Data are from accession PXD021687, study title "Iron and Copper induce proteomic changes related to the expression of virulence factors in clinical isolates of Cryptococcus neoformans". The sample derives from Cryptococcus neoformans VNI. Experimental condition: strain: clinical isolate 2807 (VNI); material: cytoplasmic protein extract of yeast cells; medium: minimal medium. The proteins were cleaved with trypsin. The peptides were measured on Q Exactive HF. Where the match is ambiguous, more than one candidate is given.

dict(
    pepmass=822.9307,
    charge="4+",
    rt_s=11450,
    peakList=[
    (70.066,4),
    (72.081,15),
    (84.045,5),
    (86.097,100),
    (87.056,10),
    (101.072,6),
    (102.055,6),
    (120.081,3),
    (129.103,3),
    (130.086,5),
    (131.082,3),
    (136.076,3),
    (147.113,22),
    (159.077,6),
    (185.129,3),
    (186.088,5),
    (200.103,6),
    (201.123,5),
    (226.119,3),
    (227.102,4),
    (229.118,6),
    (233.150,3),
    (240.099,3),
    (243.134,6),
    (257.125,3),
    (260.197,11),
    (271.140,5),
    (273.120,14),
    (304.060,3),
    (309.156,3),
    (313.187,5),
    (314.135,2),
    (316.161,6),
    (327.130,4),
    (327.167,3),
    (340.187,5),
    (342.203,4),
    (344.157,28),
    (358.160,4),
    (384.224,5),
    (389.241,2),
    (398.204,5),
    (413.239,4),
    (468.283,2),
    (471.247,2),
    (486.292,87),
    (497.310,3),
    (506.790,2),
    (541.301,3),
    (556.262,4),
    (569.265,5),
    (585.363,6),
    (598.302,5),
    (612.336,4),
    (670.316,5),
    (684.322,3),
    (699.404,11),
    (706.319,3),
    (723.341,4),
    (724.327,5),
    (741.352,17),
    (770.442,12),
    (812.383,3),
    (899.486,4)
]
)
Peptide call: SANAPQTAPSEIEQQIAQALLDLEANVPELK
Est. probability: 0.99
Error: +1.6 ppm | Matched intensity: 94% | Backbone bonds with an ion: 15 of 30 | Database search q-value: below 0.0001 | Protein match: 40S ribosomal protein S7 (CNAG_04445, J9VZI7) | Protein's organism: Cryptococcus neoformans | Precursor neutral mass: 3287.694 Da
Peak labels: [(147.113, "y1"), (260.197, "y2"), (389.241, "y3"), (486.292, "y4"), (585.363, "y5"), (699.404, "y6"), (770.442, "y7"), (899.486, "y8"), (506.790, "y9 2+"), (159.077, "b2"), (273.120, "b3"), (344.157, "b4"), (569.265, "b6"), (670.316, "b7"), (741.352, "b8"), (129.103, "y1-H2O"), (130.086, "y1-NH3"), (468.283, "y4-H2O"), (612.336, "y11-NH3 2+"), (327.130, "b4-NH3"), (723.341, "b8-H2O"), (724.327, "b8-NH3"), (131.082, "a2"), (316.161, "a4"), (185.129, "int. IA"), (186.088, "int. AN"), (200.103, "int. AQ"), (201.123, "int. LD-CO"), (226.119, "int. PQ"), (227.102, "int. PE"), (229.118, "int. LD"), (243.134, "int. EI"), (257.125, "int. QQ"), (271.140, "int. AQA"), (309.156, "int. PQT-H2O"), (313.187, "int. QIA"), (314.135, "int. PSE"), (327.167, "int. PQT"), (340.187, "int. PEL"), (342.203, "int. LLD"), (358.160, "int. DLE"), (384.224, "int. IAQA"), (398.204, "int. APQT"), (413.239, "int. ALLD"), (471.247, "int. LDLE"), (556.262, "int. PSEIE"), (684.322, "int. PSEIEQ"), (70.066, "imm(P)"), (72.081, "imm(V)"), (84.045, "imm(E-H2O)"), (86.097, "imm(L/I)"), (87.056, "imm(N)"), (101.072, "imm(Q)"), (102.055, "imm(E)")]